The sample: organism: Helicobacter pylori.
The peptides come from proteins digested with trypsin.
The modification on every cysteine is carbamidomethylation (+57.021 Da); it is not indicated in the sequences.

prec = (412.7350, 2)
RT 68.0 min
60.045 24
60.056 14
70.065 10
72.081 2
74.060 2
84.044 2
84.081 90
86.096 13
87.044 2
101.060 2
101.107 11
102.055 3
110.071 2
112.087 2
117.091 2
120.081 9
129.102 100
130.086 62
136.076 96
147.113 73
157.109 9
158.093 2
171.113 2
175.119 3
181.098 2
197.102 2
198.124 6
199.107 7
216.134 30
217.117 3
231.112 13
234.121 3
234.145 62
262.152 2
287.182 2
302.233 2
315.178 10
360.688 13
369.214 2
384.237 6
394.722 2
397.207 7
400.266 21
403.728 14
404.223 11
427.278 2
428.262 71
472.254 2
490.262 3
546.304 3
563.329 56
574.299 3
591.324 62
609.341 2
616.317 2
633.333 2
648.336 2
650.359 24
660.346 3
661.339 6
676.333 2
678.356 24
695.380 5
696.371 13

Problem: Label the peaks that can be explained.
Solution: 147.113 y1, 234.145 y2, 397.207 y3, 315.178 b3, 428.262 b4, 591.324 b5, 678.356 b6, 129.102 y1-H2O, 130.086 y1-NH3, 216.134 y2-H2O, 217.117 y2-NH3, 197.102 b2-NH3, 574.299 b5-NH3, 660.346 b6-H2O, 287.182 a3, 400.266 a4, 563.329 a5, 650.359 a6, 403.728 precursor-H2O(2+), 404.223 precursor-NH3(2+), 60.045 imm S, 74.060 imm T, 84.081 imm K-NH3, 86.096 imm L/I, 101.107 imm K, 112.087 imm R-NH3, 136.076 imm Y

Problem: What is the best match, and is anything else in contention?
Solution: RGTLYSK
Confidence: very likely